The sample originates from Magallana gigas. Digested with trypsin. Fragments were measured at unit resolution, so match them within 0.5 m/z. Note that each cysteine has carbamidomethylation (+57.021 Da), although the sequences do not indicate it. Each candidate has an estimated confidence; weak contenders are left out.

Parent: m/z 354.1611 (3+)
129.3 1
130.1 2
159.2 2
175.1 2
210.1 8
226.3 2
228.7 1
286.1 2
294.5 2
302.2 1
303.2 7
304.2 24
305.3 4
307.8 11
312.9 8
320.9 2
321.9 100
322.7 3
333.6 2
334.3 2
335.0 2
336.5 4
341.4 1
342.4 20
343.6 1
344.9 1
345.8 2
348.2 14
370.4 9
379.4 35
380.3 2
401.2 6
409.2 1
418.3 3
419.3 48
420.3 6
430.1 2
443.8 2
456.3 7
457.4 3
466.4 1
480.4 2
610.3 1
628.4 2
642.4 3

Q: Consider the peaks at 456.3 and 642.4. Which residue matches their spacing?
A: The separation is 186.1, consistent with tryptophan (W) at residue mass 186.1.

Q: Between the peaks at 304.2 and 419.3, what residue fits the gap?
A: Difference 115.1, in line with aspartate (D) (residue mass 115.0).

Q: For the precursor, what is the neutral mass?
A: It is 1059.461 Da, since (m/z − 1.00728) × 3 gives that value.

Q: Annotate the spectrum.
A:
304.2	y2 +ER
419.3	y3 +D
210.1	y3++
303.2	y4++ +W
418.3	y6++ +DD
456.3	b4
642.4	b5 +W
321.9	b5++
379.4	b6++ +D
401.2	y3-H2O
370.4	b6-H2O++
348.2	prec-H2O+++
420.3	y3 isotope

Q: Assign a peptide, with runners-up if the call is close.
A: KPDDWDER
Probability correct: 0.99
Runners-up: none close

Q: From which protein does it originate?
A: Calreticulin (CGI_10015917, K1Q4S7), residues 314 to 321 (not unique: other genes encoding it, 5).

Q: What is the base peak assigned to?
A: The ion b5++ gives the peak at m/z 321.9; it corresponds to the first 5 residues (KPDDW), charge 2+.